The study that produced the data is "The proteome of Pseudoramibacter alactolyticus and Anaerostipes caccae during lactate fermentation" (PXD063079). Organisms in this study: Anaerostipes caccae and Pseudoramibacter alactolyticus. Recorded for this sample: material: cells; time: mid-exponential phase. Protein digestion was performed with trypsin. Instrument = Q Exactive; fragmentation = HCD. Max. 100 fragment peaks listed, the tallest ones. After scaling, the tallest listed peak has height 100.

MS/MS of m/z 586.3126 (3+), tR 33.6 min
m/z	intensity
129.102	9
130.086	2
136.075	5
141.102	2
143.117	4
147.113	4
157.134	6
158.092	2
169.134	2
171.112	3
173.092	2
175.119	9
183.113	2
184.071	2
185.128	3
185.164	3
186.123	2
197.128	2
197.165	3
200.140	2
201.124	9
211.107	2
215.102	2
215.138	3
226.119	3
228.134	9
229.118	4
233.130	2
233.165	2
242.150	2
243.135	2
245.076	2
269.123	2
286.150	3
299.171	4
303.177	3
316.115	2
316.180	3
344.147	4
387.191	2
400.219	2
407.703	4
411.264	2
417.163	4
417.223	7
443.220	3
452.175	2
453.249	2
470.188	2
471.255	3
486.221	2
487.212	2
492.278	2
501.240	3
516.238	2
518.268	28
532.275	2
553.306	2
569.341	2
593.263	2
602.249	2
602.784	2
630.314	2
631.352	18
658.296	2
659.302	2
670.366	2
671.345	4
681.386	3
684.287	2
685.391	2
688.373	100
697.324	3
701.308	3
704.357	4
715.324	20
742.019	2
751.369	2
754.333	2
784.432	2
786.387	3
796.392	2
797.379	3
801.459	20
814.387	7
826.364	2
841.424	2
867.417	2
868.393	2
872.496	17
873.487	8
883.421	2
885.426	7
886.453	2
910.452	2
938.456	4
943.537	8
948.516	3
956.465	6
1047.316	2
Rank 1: INATAEDVAAIGITNQR
Confidence: high, 99%
Elemental formula: C73H125N23O27
Calculated monoisotopic mass: 1755.9115 Da
Error: +2.5 ppm
Bonds covered: 14 of 16
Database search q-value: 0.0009
Source protein: Glycerol kinase (glpK, E6MJW5)
Location: 66-82
Species: Pseudoramibacter alactolyticus
Annotation:
  688.373 y6
  518.268 y4
  715.324 b7
  801.459 y7
  631.352 y5
  872.496 y8
  228.134 b2
  175.119 y1
  943.537 y9
  885.426 b9
  417.223 y3
  814.387 b8
  157.134 internal-AI-CO
  956.465 b10
  671.345 y6-NH3
  417.163 internal-TAED
  344.147 internal-EDV
  299.171 b3
  938.456 b10-H2O
  143.117 internal-VA-CO
  471.255 b5
  171.112 internal-VA
  215.138 internal-IT
  303.177 y2
  501.240 y4-NH3
  185.128 internal-AI
  316.180 y5(2+)
  286.150 y2-NH3
  784.432 y7-NH3
  197.128 internal-IT-H2O
  867.417 b9-H2O
  245.076 internal-ED
  453.249 b5-H2O
  173.092 internal-AT
  796.392 b8-H2O
  200.140 a2
  158.092 y1-NH3
  400.219 b4
  316.115 internal-AED
  242.150 internal-VAA
  211.107 b2-NH3
  215.102 internal-DV
  670.366 y6-H2O